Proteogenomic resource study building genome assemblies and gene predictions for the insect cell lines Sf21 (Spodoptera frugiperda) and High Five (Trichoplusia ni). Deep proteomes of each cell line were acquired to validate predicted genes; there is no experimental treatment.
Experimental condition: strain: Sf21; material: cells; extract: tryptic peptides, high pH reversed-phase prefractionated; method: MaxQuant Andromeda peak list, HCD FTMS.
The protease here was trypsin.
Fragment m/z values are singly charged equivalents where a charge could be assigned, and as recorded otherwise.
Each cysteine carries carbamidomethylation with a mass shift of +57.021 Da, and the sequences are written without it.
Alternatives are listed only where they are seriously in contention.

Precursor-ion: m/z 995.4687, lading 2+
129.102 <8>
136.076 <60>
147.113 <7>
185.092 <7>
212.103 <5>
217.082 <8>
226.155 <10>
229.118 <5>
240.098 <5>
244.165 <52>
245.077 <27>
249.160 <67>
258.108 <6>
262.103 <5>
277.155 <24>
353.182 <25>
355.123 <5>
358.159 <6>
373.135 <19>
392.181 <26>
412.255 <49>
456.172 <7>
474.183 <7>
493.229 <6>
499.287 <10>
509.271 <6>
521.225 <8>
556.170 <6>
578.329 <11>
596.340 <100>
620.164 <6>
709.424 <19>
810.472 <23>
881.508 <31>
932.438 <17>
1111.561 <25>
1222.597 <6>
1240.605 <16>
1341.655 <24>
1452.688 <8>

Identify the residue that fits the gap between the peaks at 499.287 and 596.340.
The interval measures 97.053 and matches proline (P), residue mass 97.053.

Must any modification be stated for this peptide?
Yes; deamidation on N9.

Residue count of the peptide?
Its length is 18 residues.

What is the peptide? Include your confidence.
YIDEQTEDN[+0.9840]ATLPSPAPK (prob. 98%)

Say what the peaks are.
y1-H2O at 129.102, imm. Y at 136.076, y1 at 147.113, int(PS) at 185.092, int(DE-CO) at 217.082, y2-H2O at 226.155, int(ID) at 229.118, int(EQ-H2O) at 240.098, y2 at 244.165, int(DE) at 245.077, a2 at 249.160, int(EQ) at 258.108, b2 at 277.155, int(PSPA) at 353.182, int(DEQ-H2O) at 355.123, int(IDE) at 358.159, int(DEQ) at 373.135, b3 at 392.181, y4 at 412.255, int(DEQT) at 474.183, a4 at 493.229, y5 at 499.287, b4 at 521.225, y6-H2O at 578.329, y6 at 596.340, y7 at 709.424, y8 at 810.472, y9 at 881.508, y11 at 1111.561, y12-H2O at 1222.597, y12 at 1240.605, y13 at 1341.655, y14-NH3 at 1452.688

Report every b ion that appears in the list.
b2, b3 and b4.

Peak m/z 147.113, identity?
m/z 147.113 is identified as y1, representing the last residue (K), charge 1+.

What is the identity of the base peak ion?
m/z 596.340 is assigned as y6, that is, the last 6 residues (PSPAPK), charge 1+.

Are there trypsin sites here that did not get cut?
No site was missed.